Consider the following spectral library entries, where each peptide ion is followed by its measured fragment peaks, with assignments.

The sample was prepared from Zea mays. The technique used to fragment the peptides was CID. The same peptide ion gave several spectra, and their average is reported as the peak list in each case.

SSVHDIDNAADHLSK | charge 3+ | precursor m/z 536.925
970.44 = 13.4% = y9
953.43 = 9.8%
939.41 = 16.7% = b9
929.51 = 21.3%
868.37 = 61.7% = b8
855.42 = 15.6% = y8
845.45 = 16.3%
830.44 = 44.0%
829.44 = 25.7%
788.35 = 11.8%
760.35 = 9.8%
754.32 = 83.5% = b7
751.36 = 14.2%
741.38 = 31.4% = y7
709.31 = 16.5%
701.40 = 27.1%
697.82 = 31.7%
688.31 = 17.3% = b13 2+
680.31 = 23.2%
670.34 = 100.0% = y6
668.31 = 36.6% = y12 2+
659.80 = 15.4% = y12-NH3 2+
652.33 = 14.6% = y6-H2O
647.29 = 29.3%
639.30 = 32.5% = b6
631.76 = 17.8% = b12 2+
599.30 = 64.3% = y5
595.24 = 21.1%
583.31 = 10.8%
578.76 = 15.3%
531.24 = 36.6% = parent-NH3 3+
526.22 = 44.8% = b5
484.28 = 30.8% = y4
347.22 = 13.6% = y3
Match probability: 0.99

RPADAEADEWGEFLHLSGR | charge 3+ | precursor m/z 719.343
1327.54 = 14.6% = b12
1201.60 = 11.1% = y10
1199.50 = 9.4% = b11 iso1
1198.49 = 9.2% = b11
1141.48 = 15.3% = b10
1069.44 = 14.7%
1015.52 = 62.0% = y9
993.96 = 23.4%
958.50 = 23.0% = y8
955.40 = 100.0% = b9
927.41 = 11.7% = a9
919.42 = 12.7% = b16 2+
862.88 = 19.4% = b15 2+
829.46 = 52.5% = y7
826.36 = 53.8% = b8
738.31 = 10.4% = b13 2+ iso1
737.80 = 9.8% = b13 2+
713.33 = 28.9% = parent-H2O 3+
711.33 = 20.2% = b7
682.39 = 56.6% = y6
666.32 = 16.1% = y11 2+ iso1
665.82 = 13.6% = y11 2+
664.27 = 20.5% = b12 2+
640.29 = 23.4% = b6
601.30 = 26.4% = y10 2+
599.75 = 16.8% = b11 2+
571.24 = 14.0% = b10 2+
569.31 = 89.4% = y5
511.25 = 11.8% = b5
508.26 = 20.0% = y9 2+
440.22 = 17.8% = b4
432.25 = 42.8% = y4
415.23 = 13.8% = y7 2+
319.17 = 23.2% = y3
Match probability: 0.99